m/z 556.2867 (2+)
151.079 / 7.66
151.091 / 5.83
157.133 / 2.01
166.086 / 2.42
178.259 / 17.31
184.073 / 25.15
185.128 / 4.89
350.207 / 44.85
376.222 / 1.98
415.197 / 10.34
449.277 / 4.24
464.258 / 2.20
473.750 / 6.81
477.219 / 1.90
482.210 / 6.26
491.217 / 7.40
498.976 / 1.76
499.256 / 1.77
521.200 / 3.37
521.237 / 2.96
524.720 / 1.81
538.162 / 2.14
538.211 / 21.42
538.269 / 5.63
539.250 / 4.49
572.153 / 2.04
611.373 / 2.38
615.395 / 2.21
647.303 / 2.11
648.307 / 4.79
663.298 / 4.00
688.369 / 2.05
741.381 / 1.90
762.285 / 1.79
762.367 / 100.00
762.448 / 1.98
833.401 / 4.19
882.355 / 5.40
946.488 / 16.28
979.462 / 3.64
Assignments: {"166.086": "y(1) +F", "350.207": "y(3) +AL", "449.277": "y(4) +V", "663.298": "b(5)", "762.367": "b(6) +V", "833.401": "b(7) +A", "946.488": "b(8) +L", "157.133": "int(AL-CO)", "185.128": "int(AL)"}
Putative peptide: YEEQLVALF (0.99)
Monoisotopic mass: 1110.5597 Da | Precursor error: -0.8 ppm | Share of listed intensity explained: 52% | Bonds covered: 4 of 8 | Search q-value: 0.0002 | From protein: cAMP-dependent protein kinase type II-beta regulatory subunit (PRKAR2B, P31323) | Residues: 399-407 | Observed mass: 1110.559 Da | Residues whose order the peaks leave open: Y1-L5

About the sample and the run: Sample species: Homo sapiens. Conditions of this sample: material: brain tumor tissue; clinical group: medulloblastoma; extract: HLA class I immunoprecipitation (W6/32). Undigested sample; no protease applied. The instrument in this experiment was Orbitrap Fusion Lumos; ions were fragmented by CID.